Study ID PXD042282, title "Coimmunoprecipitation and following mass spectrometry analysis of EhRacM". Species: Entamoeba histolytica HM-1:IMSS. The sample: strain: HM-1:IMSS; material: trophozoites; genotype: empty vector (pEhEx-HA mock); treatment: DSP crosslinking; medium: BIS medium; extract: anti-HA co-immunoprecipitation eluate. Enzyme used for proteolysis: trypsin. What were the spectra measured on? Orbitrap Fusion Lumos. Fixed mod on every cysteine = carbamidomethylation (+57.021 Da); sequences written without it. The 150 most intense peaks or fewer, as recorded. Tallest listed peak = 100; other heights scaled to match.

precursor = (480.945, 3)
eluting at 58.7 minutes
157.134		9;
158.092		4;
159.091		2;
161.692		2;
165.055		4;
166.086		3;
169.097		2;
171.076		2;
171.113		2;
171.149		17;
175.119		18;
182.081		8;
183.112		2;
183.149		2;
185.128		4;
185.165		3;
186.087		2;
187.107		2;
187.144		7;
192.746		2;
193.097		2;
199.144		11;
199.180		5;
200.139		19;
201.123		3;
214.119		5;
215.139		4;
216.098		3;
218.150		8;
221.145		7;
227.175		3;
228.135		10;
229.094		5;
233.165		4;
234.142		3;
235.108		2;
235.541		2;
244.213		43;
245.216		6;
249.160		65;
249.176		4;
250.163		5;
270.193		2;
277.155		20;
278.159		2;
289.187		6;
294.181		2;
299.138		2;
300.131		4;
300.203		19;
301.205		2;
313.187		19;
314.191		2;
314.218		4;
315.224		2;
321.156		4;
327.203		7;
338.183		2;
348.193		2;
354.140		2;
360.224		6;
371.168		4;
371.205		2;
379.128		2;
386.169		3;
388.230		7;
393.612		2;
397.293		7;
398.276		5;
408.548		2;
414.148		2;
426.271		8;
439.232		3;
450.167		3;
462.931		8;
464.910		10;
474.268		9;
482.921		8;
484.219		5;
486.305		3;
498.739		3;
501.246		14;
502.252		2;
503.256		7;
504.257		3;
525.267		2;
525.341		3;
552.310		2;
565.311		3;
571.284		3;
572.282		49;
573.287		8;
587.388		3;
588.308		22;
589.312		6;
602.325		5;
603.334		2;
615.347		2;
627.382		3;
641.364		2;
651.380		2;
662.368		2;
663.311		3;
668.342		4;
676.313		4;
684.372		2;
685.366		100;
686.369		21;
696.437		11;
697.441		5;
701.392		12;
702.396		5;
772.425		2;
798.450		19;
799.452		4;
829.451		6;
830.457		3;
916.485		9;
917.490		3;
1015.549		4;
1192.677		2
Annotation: 218.150 (y2 +AK), 289.187 (y3 +A), 360.224 (y4 +A), 474.268 (y5 +N), 588.308 (y6 +N), 701.392 (y7 +L), 772.425 (y8 +A), 829.451 (y9 +G), 916.485 (y10 +S), 1015.549 (y11 +V), 199.144 (b2 +VV), 313.187 (b3 +N), 426.271 (b4 +I), 525.341 (b5 +V), 200.139 (y2-H2O), 201.123 (y2-NH3), 571.284 (y6-NH3), 684.372 (y7-NH3), 662.368 (y14-H2O(2+)), 651.380 (b7-H2O), 171.149 (a2), 398.276 (a4), 314.191 (b3 isotope), 589.312 (y6 isotope), 702.396 (y7 isotope), 830.457 (y9 isotope), 917.490 (y10 isotope)
Top hit: VVNIVSGALNNAAAK
Probability: 99%
Modifications: none | Molecular formula: C62H109N19O20 | Calculated mass: 1439.8096 Da | Explained intensity: 22% | Observed mass: 1439.813 Da | Residues the ladder does not order: A14-K15